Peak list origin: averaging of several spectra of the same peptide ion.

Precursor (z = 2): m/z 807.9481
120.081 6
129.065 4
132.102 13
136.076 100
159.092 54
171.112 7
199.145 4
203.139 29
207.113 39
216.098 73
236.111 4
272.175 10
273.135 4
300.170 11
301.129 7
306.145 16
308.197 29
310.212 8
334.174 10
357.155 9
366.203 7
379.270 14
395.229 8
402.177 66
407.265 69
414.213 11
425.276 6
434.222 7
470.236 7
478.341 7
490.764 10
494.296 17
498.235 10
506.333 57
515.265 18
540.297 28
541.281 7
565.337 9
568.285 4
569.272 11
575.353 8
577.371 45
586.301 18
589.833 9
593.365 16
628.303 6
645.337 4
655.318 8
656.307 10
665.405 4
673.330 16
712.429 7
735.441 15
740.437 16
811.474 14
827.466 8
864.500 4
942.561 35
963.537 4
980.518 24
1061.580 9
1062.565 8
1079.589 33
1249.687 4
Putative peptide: TNWLASPPLVVAYAL
Confidence: very strong, 99%
Modified residues: none
Formula: C78H119N17O20
Monoisotopic mass: 1613.8817 Da
Share of listed intensity explained: 75%
Backbone bonds with an ion: 10 of 14
Peak annotations:
132.102 y1
136.076 imm. Y
159.092 imm. W
171.112 internal VA
199.145 internal VV
203.139 y2
216.098 b2
272.175 internal WL-28
273.135 internal NW-28
300.170 internal WL
301.129 internal NW
306.145 internal AYA
308.197 internal PPL
310.212 internal PLV
334.174 internal VAY
366.203 y3
395.229 internal SPPL
402.177 b3
407.265 internal PPLV
414.213 internal NWL
498.235 b4-17
506.333 internal PPLVV
515.265 b4
568.285 b5-18
569.272 b5-17
577.371 internal PPLVVA
586.301 b5
645.337 a6
655.318 b6-18
656.307 b6-17
673.330 b6
942.561 y9
980.518 b9
1061.580 b10-18
1062.565 b10-17
1079.589 b10
1249.687 b12

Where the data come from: Biological source: Escherichia coli. Method used for fragmentation: HCD.